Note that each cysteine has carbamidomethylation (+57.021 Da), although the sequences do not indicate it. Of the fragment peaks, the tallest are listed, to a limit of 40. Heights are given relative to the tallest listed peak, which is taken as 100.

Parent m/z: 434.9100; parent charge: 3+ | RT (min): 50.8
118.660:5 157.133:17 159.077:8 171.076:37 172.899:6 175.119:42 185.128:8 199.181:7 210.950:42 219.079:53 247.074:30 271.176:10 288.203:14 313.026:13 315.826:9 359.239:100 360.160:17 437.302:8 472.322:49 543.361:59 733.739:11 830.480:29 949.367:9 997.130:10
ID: DMILSAEALALR, probability 99%
Molecular formula: C56H99N15O18S
Explained intensity: 74%
Bond coverage: 8 of 11
From protein: Nuclear receptor subfamily 1 group I member 3 (NR1I3, Q14994)
Location: 79-90
Taxon: Homo sapiens
Observed mass: 1301.708 Da
Residues whose order the peaks leave open: D1-M2, S5-E7
Interpreted peaks: 157.13 (int AL-CO), 159.08 (int SA), 175.12 (y1), 185.13 (int AL), 219.08 (a2), 247.07 (b2), 271.18 (y2-NH3), 288.20 (y2), 359.24 (y3), 360.16 (b3), 472.32 (y4), 543.36 (y5), 830.48 (y8)

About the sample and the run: Sample organism: Homo sapiens. Protease: trypsin. The spectra were recorded with HCD fragmentation.